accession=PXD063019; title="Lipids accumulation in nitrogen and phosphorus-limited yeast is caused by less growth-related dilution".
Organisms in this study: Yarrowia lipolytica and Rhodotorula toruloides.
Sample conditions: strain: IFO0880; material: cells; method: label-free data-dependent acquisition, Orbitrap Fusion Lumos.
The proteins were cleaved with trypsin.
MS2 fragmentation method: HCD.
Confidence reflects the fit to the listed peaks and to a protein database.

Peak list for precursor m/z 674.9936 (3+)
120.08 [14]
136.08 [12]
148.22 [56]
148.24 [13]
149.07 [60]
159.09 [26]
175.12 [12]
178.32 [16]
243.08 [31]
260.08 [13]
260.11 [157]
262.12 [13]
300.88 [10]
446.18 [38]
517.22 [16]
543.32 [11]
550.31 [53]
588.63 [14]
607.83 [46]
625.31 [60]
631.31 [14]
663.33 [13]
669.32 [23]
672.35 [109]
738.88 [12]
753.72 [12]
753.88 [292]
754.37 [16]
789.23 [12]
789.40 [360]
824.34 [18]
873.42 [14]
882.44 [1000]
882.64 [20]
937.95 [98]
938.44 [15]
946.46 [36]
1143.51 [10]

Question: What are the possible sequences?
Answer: MQWAYEDITEGRPALSR
Probability correct: 99%

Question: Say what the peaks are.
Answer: Imm-Y 136.08, Imm-W 159.09, y1 175.12, b2-NH3 243.08, b2 260.11, b3 446.18, b4 517.22, y5 543.32, y10^2 550.31, y15^3 588.63, y11^2 607.83, y16^3 631.31, y12^2 672.35, y13^2 753.88, y14^2 789.40, y15^2 882.44, y16-NH3^2 937.95, y16^2 946.46